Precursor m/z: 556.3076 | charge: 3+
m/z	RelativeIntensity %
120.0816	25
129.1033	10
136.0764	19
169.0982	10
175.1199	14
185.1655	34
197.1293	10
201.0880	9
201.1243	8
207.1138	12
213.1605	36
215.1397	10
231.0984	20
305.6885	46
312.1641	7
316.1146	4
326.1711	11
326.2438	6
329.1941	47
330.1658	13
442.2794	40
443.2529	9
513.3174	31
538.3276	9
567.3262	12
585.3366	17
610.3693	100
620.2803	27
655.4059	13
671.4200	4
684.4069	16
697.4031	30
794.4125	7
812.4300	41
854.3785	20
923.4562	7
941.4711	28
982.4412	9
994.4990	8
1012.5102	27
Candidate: VLITEVAEDSPAIGPR, 99%
Chemical formula: C73H123N19O25
Explained intensity: 76%
Taxon: Homo sapiens
Precursor neutral mass: 1665.901 Da
Explained peaks: int. PA 169.0982 | y1 175.1199 | a2 185.1655 | int. IT-18 197.1293 | int. AE 201.0880 | b2 213.1605 | int. IT 215.1397 | int. TE 231.0984 | y6(2+) 305.6885 | y3-17 312.1641 | int. AED 316.1146 | b3 326.2438 | y3 329.1941 | int. TEV 330.1658 | y4 442.2794 | int. ITEV 443.2529 | y5 513.3174 | b5-18 538.3276 | y6 610.3693 | b6 655.4059 | y7 697.4031 | y8-18 794.4125 | y8 812.4300 | y9-18 923.4562 | y9 941.4711 | y10-18 994.4990 | y10 1012.5102

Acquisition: The biological material was derived from Homo sapiens. Fragmentation: HCD.